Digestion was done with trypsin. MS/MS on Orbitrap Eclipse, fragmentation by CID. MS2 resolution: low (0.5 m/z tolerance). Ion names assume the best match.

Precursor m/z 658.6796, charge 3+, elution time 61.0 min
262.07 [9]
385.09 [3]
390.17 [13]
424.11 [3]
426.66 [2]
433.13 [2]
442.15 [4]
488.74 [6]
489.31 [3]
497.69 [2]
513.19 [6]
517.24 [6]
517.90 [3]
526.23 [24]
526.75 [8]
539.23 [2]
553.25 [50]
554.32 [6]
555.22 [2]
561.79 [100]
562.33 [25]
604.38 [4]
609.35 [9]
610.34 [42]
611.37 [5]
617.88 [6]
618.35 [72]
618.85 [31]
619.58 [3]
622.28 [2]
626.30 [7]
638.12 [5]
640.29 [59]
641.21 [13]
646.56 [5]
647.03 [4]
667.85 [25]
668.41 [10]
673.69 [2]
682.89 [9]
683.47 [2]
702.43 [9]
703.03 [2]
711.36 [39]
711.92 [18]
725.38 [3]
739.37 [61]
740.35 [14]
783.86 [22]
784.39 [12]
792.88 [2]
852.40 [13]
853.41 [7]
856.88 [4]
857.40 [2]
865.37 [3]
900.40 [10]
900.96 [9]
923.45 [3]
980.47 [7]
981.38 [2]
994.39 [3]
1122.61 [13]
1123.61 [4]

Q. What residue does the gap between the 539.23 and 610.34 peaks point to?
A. Subtraction gives 71.11, which matches the residue mass of alanine (A) (71.04).

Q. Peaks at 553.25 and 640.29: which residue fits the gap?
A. With a residue mass of 87.03, serine (S) matches the gap of 87.04.

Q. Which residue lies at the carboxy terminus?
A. Arginine [R].

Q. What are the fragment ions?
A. y2 +SR (262.07), y3 +Q (390.17), y4 +Y (553.25), y5 +S (640.29), y6 +V (739.37), y7 +I (852.40), y8 +A (923.45), y9 +G (980.47), y13 2+ (682.89), b2 +(+304.21)-YA (539.23), b3 +A (610.34), b6 +PGT (865.37), b7 +E (994.39), b8 2+ +G (526.23), b9 +A (1122.61), b9 2+ (561.79), b10 2+ +I (618.35), b11 2+ +V (667.85), b12 2+ +S (711.36), b13 2+ +Y (792.88), b14 2+ +Q (856.88), b15 2+ +S (900.40), b8-H2O 2+ (517.24), b10-H2O 2+ (609.35), b12-H2O 2+ (702.43), b13-H2O 2+ (783.86), y4 isotope (554.32), b3 isotope (611.37), y5 isotope (641.21), y6 isotope (740.35), y7 isotope (853.41), y9 isotope (981.38), b9 isotope (1123.61)

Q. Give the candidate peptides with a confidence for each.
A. (+304.21)-YAAPGTEGAIVSYQSR 99%

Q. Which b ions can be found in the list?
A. b2, b3, b6, b7, b8, b9, b10, b11, b12, b13, b14 and b15.

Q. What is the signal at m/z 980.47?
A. m/z 980.47 = y9; the last 9 residues (GAIVSYQSR), charge 1+.

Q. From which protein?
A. Aldehyde dehydrogenase (KY5_0560, A0A291Q245), residues 4 to 19.